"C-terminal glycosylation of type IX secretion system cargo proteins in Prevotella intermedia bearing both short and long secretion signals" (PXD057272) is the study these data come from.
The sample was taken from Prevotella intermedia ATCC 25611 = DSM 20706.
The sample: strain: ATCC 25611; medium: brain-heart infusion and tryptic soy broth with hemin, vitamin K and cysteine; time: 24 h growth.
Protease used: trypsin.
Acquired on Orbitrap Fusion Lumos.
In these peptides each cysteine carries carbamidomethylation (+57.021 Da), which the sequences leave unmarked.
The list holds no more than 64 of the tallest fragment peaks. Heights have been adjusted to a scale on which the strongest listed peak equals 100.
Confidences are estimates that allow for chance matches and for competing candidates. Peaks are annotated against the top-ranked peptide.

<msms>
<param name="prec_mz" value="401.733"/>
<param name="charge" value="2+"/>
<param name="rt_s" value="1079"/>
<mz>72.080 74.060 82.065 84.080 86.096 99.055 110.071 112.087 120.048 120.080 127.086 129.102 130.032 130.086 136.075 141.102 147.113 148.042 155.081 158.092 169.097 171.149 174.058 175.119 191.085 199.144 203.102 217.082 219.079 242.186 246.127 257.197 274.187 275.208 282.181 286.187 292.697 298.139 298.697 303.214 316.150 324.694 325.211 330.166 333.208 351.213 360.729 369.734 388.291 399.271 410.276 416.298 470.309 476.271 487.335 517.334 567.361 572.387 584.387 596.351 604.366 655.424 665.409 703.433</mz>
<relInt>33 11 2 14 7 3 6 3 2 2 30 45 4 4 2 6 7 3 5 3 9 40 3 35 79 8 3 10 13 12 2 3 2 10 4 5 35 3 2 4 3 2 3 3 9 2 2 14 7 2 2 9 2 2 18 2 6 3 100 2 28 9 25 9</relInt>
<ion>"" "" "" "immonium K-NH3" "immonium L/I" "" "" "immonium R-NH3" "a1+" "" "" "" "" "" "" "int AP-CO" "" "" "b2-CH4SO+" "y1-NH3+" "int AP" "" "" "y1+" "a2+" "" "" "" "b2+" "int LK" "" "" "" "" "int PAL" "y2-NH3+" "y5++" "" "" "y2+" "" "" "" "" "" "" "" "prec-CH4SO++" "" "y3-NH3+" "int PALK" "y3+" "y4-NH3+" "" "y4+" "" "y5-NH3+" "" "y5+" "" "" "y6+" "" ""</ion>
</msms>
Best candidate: M(+15.99)APALKR
Probability correct: 99%
PTMs: oxidation on M1; Cleavages seen: 6 of 6; Protein: NADH-quinone oxidoreductase subunit B (nuoB, A0A0H5BMP9); Location: 105-111; Precursor neutral mass: 801.451 Da; Order not shown by the fragments: none